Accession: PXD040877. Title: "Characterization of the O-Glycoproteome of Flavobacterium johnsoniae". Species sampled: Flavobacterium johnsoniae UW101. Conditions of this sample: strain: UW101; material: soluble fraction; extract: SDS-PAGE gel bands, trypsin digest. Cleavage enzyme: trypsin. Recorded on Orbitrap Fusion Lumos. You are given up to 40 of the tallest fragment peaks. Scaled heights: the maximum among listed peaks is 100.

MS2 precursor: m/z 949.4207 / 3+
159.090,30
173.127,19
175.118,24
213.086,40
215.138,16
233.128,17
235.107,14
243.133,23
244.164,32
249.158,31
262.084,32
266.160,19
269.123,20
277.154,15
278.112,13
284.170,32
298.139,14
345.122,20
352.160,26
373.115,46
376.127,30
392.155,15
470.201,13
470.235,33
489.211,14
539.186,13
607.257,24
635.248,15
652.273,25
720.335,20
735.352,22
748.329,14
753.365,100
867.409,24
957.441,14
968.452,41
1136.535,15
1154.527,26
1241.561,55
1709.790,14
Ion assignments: immonium W = 159.090, int(PD) = 213.086, a2 = 249.158, int(NM[+15.9949]) = 262.084, y2-H2O = 266.160, int(PGGG) = 269.123, b2 = 277.154, int(YN) = 278.112, y2 = 284.170, int(PDC[+57.0215]) = 373.115, int(NNM[+15.9949]) = 376.127, int(YNN) = 392.155, int(PWGE) = 470.201, y4 = 470.235, int(NNM[+15.9949]I) = 489.211, int(YNNM[+15.9949]) = 539.186, int(PWGEH) = 607.257, b5-NH3 = 635.248, b5 = 652.273, y6-H2O = 735.352, b6-NH3 = 748.329, y6 = 753.365, y7 = 867.409, y8 = 968.452, y9-H2O = 1136.535, y9 = 1154.527, y10 = 1241.561, y16 = 1709.790
Proposed sequence: LYNNM[+15.9949]IPDC[+57.0215]PGGGTVSWTNPWGEHK
Posterior probability: 90%
Mods: oxidation on M5 and carbamidomethylation on C9
Elemental formula: C125H180N34O39S2
Calculated mass: 2845.2588 Da
Mass error: -6.5 ppm
Intensity explained: 76%
Bond coverage: 10 of 24
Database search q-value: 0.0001
Source protein: Aminotransferase, class V (Fjoh_2795, A5FG50)
Location: 272-296
Observed mass: 2845.240 Da
Order not fixed by the main ion series: L1-Y2, N3-M5, I6-C9, P10-V15, P20-W21, G22-E23, H24-K25